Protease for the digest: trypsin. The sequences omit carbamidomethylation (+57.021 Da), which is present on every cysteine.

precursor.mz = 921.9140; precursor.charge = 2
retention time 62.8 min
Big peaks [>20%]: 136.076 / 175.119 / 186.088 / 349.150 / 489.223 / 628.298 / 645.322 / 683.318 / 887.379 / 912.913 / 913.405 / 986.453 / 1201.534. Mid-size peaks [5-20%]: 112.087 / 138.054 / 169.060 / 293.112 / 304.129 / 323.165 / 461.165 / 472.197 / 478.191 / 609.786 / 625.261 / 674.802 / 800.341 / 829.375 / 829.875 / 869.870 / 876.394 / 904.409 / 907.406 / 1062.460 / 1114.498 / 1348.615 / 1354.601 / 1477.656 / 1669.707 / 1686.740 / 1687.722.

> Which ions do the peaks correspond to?
175.119,y1 +R
489.223,y4 +PGC
645.322,y5 +R
904.409,y8 +SGD
609.786,y11^2 +SQV
683.318,y12^2 +F
829.375,y14^2 +YE
186.088,b2 +AN
349.150,b3 +Y
478.191,b4 +E
625.261,b5 +F
1354.601,b12
472.197,y4-17
628.298,y5-17
800.341,y7-17
887.379,y8-17
986.453,y9-17
1114.498,y10-17
1201.534,y11-17
1348.615,y12-17
674.802,y12-17^2
1477.656,y13-17
169.060,b2-17
461.165,b4-17
912.913,prec-18^2
913.405,prec-17^2
293.112,internal YE
112.087,immonium R-17
136.076,immonium Y
829.875,y14^2 iso1

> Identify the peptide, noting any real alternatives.
ANYEFSQVSGDRPGCR (0.99)

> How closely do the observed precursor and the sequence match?
The error is +1.1 ppm relative to the theoretical m/z of 921.9130.

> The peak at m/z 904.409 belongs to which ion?
The peak at m/z 904.409 is the ion y8, which here means the last 8 residues (SGDRPGCR), charge 1+.

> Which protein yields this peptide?
ADP-ribosyl cyclase/cyclic ADP-ribose hydrolase 1 (Cd38, P56528), residues 2 to 17.

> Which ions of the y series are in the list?
y1, y4, y5, y8, y11, y12 and y14.